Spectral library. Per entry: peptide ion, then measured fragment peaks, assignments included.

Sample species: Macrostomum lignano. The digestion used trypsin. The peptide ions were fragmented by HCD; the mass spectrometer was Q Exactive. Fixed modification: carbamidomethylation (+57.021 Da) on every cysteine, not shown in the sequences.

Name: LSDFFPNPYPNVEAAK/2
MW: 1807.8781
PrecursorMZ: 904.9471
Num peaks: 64
110.0719 8
120.0811 81 imm(F)
129.1026 10 y(1)-H2O
136.0758 10 imm(Y)
147.1128 11 y(1)
159.0915 8
167.0815 12
173.1287 7 a(2)
175.1193 6
184.1081 11 int(PN-CO)
188.1434 7
201.1235 15 b(2)
203.0666 6 int(SD)
210.0256 7
212.1033 70 int(PN)
218.1503 7 y(2)
233.1287 9 int(PY-CO)
233.1648 13
235.1078 17 int(DF-CO)
253.1297 7
261.1238 10 int(PY)
261.1596 11
263.1028 15 int(DF)
267.1493 21 int(FF-CO)
275.1755 7
289.1869 12 y(3)
295.1442 19 int(FF)
298.1399 28 b(3)-H2O
303.1702 10
309.1558 9 int(PNP)
311.1706 14 int(PNV)
316.1502 65 b(3)
322.1402 6
350.1347 53 int(SDF)
363.2069 7
375.1672 6 int(NPY)
410.1718 9 int(DFF)
418.1976 26
418.2301 12 y(4)
435.2240 34 a(4)
440.2150 15 int(PNVE)
444.2227 8
455.1929 8
463.2188 22 b(4)
469.2104 10
472.2193 12 int(PNPY)
497.2028 13 int(SDFF)
511.2517 11 int(PNVEA)
517.2993 7 y(5)
537.2708 10
564.2805 7
565.2659 11
571.2914 8 int(PYPNV)
582.2902 22 a(5)
610.2886 7 b(5)
700.3322 7 int(PYPNVE)
728.3944 100 y(7)
771.3712 7
782.3823 6
842.4033 6
891.4622 9 y(8)
988.5112 72 y(9)
1102.5577 12 y(10)
1199.6066 72 y(11)
Estimated confidence: 99%

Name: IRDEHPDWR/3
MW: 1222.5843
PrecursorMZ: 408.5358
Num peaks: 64
102.0555 4 imm(E)
110.0718 74 imm(H)
115.0871 3
119.0497 8
129.1025 23
130.0864 4
136.0759 75
141.1022 4
147.1130 6
157.1337 10
159.0916 4 imm(W)
169.1337 4
175.1193 17 y(1)
179.0488 8
185.0921 5
185.1284 4
195.1125 3
197.1289 7
201.1236 29
209.2117 6
209.2294 28
209.2401 7
213.0872 7
221.1032 5
223.1447 9
226.1550 5
229.1183 5
241.1549 11
249.0982 4
253.1657 9 b(2)-NH3
254.1500 34
267.1086 4
270.1926 3 b(2)
271.1762 5
287.1429 30 y(4)²⁺
303.1609 4
312.1667 47
313.2344 4
323.2080 6
326.1635 6 b(5)²⁺
344.1716 5 y(2)-NH3
361.1986 100 y(2)
368.1933 3 b(3)-NH3
385.2195 20 b(3)
389.2179 4
421.2439 7
425.2511 42
434.2459 9
459.3272 4
476.2256 26 y(3)
486.2679 20 a(4)
496.3249 16
514.2627 33 b(4)
517.2750 6
520.3127 4
524.3199 20
535.2915 25
573.2787 27 y(4)
588.3718 13
623.3268 15 a(5)
630.3586 5
651.3221 21 b(5)
680.3468 6
698.3560 12
Estimated confidence: 99%

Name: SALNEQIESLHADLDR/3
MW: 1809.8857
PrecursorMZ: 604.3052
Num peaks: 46
101.0716 6 imm(Q)
102.0556 6 imm(E)
110.0717 18 imm(H)
112.0873 3 imm(R-NH3)
115.0873 5
120.0811 36
129.0662 3
131.0817 35 a(2)
136.0761 11
157.1086 4 y(1)-H2O
159.0767 16 b(2)
173.1290 5
175.1193 40 y(1)
189.0875 5
200.1397 4 int(LN-CO)
209.1059 100
209.1194 6
209.1230 5
226.0820 5 int(NE-H2O)
228.1348 5 int(LN)
233.1287 3
244.0930 6 int(NE)
254.1509 3 b(3)-H2O
261.1236 4
303.1452 3
305.1604 4
332.6771 3
357.1776 3 int(LNE)
363.6812 5 y(6)²⁺
372.1524 5 int(NEQ)
389.1825 4
403.2310 11 y(3)
469.2548 25
518.2546 5 y(4)
518.5557 4
574.7825 4
584.8006 3 y(10)²⁺
589.2946 15 y(5)
595.7937 16
645.3585 3
726.3542 23 y(6)
739.3598 21 b(7)-NH3
926.4692 15 y(8)
1051.5023 7
1055.5081 14 y(9)
1168.5933 11 y(10)
Estimated confidence: 99%

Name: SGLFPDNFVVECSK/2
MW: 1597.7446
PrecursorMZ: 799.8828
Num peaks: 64
101.0716 7
102.0556 5 imm(E)
110.0720 10
120.0812 95 imm(F)
129.1024 16 y(1)-H2O
130.0654 9
130.0865 3 y(1)-NH3
133.0433 6 imm(C(cam))
136.0760 19
145.0608 5 b(2)
147.1131 8 y(1)
157.1337 13
159.0920 27
169.1337 11
171.1134 6 int(GL)
175.1192 14
183.1494 6
185.0924 10 int(PD-CO)
185.1286 18
197.1286 11
211.1441 8
213.0870 16 int(PD)
213.1239 18
215.1393 6
230.1133 5
230.1503 6 a(3)
232.1404 11
233.1649 6
234.1451 8 y(2)
240.1341 6 b(3)-H2O
242.1503 5
247.1083 5
256.1659 17
258.1452 100 b(3)
310.2128 6
327.1298 20 int(PDN)
327.2030 5
347.1690 6
361.1855 5 int(NFV)
377.2190 7
394.1757 25 y(3)
446.2037 10
474.1995 21 int(FPDN)
505.2077 11 y(4)-H2O
523.2186 31 y(4)
528.2454 3
529.2989 8
545.2725 7
573.2670 15 int(PDNFV)
597.7760 18 y(10)²⁺
622.2874 39 y(5)
671.3125 6 y(11)²⁺
672.3377 9 int(PDNFVV)
721.3561 23 y(6)
748.5760 8
749.3244 9
831.4110 6
868.4248 10 y(7)
979.4118 5
982.4675 13 y(8)
1031.5234 8
1097.4952 15 y(9)
1194.5475 64 y(10)
1230.6256 12
Estimated confidence: 99%

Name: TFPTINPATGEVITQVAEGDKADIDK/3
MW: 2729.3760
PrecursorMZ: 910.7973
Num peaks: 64
101.0716 18 imm(Q)
110.0719 8
120.0812 25 imm(F)
129.1026 14 y(1)-H2O
130.0866 7 y(1)-NH3
136.0761 12
147.1128 13 y(1)
155.0816 7
156.0770 11
171.1130 24 int(VA)
175.1192 16
178.0535 7
181.0974 41 int(PT-H2O)
187.1442 7 int(TI-CO)
197.1285 8 int(TI-H2O)
199.1081 47 int(PT)
212.1033 15 int(NP)
215.1392 6 int(TI)
221.1289 100 a(2)
228.1347 9 int(IN)
230.1139 12 int(TQ)
235.1192 13
242.1142 11
249.1235 29 b(2)
253.1302 28
262.1394 13 y(2)
280.1661 7
283.1404 7 int(NPA)
294.1815 20 int(PTI-H2O)
299.1718 7 int(QVA)
312.1923 9 int(PTI)
329.1820 6 int(TIN)
330.1412 8
345.2137 6
375.2248 11 y(3)
384.1885 8 int(NPAT)
412.2185 9
426.2349 29 int(PTIN)
429.2143 10 b(4)-H2O
456.2105 10 int(PATGE)
490.2513 8 y(4)
516.2199 7
555.2779 13 int(PATGEV)
561.2893 7 y(5)
668.3642 6
689.3858 12 y(6)
861.4333 16 y(8)
881.4420 9
882.4343 8
980.5073 16 y(19)²⁺
990.4703 10 y(9)
1020.5104 7 y(20)-NH3²⁺
1029.0250 17 y(20)²⁺
1036.0168 8
1061.5125 27 y(10)
1089.5161 8
1107.5403 9
1160.5795 15 y(11)
1206.6035 9
1241.6310 7 y(24)²⁺
1305.6744 7
1388.6652 8
1389.6864 18 y(13)
1502.7689 12 y(14)
Estimated confidence: 99%